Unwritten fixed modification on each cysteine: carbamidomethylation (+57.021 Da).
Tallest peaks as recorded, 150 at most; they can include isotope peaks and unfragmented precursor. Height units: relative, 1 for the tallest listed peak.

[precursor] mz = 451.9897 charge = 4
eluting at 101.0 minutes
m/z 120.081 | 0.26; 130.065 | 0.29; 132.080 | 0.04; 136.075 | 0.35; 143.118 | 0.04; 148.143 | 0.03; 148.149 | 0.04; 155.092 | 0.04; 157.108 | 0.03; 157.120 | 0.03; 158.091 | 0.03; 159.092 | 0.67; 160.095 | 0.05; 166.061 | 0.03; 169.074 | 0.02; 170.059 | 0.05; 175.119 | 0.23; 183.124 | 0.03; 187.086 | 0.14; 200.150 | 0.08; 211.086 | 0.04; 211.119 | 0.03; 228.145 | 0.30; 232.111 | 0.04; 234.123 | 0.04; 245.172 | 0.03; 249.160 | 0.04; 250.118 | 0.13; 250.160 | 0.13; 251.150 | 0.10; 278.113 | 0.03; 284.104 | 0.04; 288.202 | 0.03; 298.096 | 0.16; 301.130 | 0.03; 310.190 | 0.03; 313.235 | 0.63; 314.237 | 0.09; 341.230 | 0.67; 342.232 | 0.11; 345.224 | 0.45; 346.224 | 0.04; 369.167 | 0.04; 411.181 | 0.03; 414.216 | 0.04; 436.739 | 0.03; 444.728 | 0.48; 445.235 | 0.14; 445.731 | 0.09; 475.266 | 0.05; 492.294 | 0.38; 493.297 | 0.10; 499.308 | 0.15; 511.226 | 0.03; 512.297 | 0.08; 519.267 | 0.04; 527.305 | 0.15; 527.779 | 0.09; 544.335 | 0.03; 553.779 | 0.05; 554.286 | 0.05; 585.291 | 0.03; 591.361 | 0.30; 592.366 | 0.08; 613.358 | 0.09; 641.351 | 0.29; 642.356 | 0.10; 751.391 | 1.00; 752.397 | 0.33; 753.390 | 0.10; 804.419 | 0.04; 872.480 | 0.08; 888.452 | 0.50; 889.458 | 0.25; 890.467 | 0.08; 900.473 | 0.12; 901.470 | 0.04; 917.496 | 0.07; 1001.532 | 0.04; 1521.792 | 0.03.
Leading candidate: RAIWNYIHCVFGIR
Confidence: 99%
PTMs: only the fixed ones; Theoretical neutral mass: 1803.9355 Da; Explained intensity: 82%; Protein match: Sestrin-2 (SESN2, P58004); Residues: 391-404; Protein's organism: Homo sapiens; Observed mass: 1803.930 Da
Labelled peaks: 175.119 y1 | 288.202 y2 | 345.224 y3 | 492.294 y4 | 591.361 y5 | 751.391 y6 | 888.452 y7 | 444.728 y7(2+) | 1001.532 y8 | 228.145 b2 | 341.230 b3 | 527.305 b4 | 641.351 b5 | 804.419 b6 | 917.496 b7 | 527.779 b8(2+) | 157.108 y1-H2O | 158.091 y1-NH3 | 475.266 y4-NH3 | 211.119 b2-NH3 | 900.473 b7-NH3 | 519.267 b8-NH3(2+) | 200.150 a2 | 313.235 a3 | 613.358 a5 | 250.118 int(NY-CO) | 251.150 int(IH) | 278.113 int(NY) | 298.096 int(HC) | 301.130 int(WN) | 411.181 int(IHC) | 414.216 int(IWN) | 120.081 imm(F) | 136.075 imm(Y) | 159.092 imm(W) | 160.095 imm(W) iso1 | 314.237 a3 iso1 | 342.232 b3 iso1 | 346.224 y3 iso1 | 493.297 y4 iso1 | 592.366 y5 iso1 | 642.356 b5 iso1 | 752.397 y6 iso1 | 889.458 y7 iso1 | 890.467 y7 iso2 | 901.470 b7-NH3 iso1

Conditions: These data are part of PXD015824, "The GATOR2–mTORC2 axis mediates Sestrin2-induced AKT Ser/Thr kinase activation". The sample derives from Homo sapiens. Conditions of this sample: strain: HepG2; material: cell lysate; extract: anti-Flag pull-down; time: 24 h after adenovirus. Proteolytic enzyme: trypsin. For these measurements the instrument was Orbitrap Fusion and fragmentation was done by HCD.